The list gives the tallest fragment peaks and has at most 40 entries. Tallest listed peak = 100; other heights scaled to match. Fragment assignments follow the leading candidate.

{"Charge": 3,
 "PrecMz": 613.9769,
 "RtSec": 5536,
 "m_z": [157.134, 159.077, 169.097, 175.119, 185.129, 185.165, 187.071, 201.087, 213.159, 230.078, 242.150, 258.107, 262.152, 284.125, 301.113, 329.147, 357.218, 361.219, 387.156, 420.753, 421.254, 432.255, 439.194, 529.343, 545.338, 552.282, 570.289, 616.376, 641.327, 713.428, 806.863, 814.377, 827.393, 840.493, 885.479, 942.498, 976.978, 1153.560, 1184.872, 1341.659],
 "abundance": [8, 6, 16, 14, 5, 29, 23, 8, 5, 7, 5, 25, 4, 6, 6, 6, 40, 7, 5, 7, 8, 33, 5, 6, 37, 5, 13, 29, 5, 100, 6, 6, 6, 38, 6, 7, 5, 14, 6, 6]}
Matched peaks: {"713.428": "y7", "357.218": "y7^2", "545.338": "y5", "432.255": "y4", "616.376": "y6", "258.107": "int(GAE)", "187.071": "int(EG)", "169.097": "int(PA)", "175.119": "y1", "570.289": "b7", "157.134": "a2", "201.087": "int(AE)", "942.498": "y10", "230.078": "int(GGD)", "361.219": "y3", "301.113": "int(DAGG)", "284.125": "int(DPA)", "159.077": "int(AS)", "1341.659": "y15", "885.479": "y9", "329.147": "int(AGAE)", "827.393": "b10", "552.282": "b7-H2O", "185.129": "b2", "242.150": "b3", "641.327": "b8"}
Call: LAGAEGAAADAGGDPALASVR [99%]
Modifications: none; Molecular formula: C76H126N24O29; Precursor mass error: -1.8 ppm; Explained intensity: 75%; Bonds covered: 14 of 20; Protein: Glucans biosynthesis glucosyltransferase H (opgH, Q9HUA6); Location: 41-61; Species: Pseudomonas aeruginosa; Measured neutral mass: 1838.909 Da

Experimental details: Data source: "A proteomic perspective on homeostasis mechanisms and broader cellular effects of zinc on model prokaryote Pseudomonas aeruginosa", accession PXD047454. The material is from Pseudomonas aeruginosa PAO1. Proteomic study of how zinc availability affects Pseudomonas aeruginosa, comparing cultures grown in M9 minimal medium with or without 14.2 µM added Zn2+. Strain MPAO1 and a cntM knockout unable to make the zinc-complexing metabolite pseudopaline were used, with biological triplicates analysed by both DDA and DIA. Conditions of this sample: material: cells; medium: M9 minimal medium; time: 16 h (mid-log phase). Cleavage enzyme: trypsin. Source instrument: Q Exactive.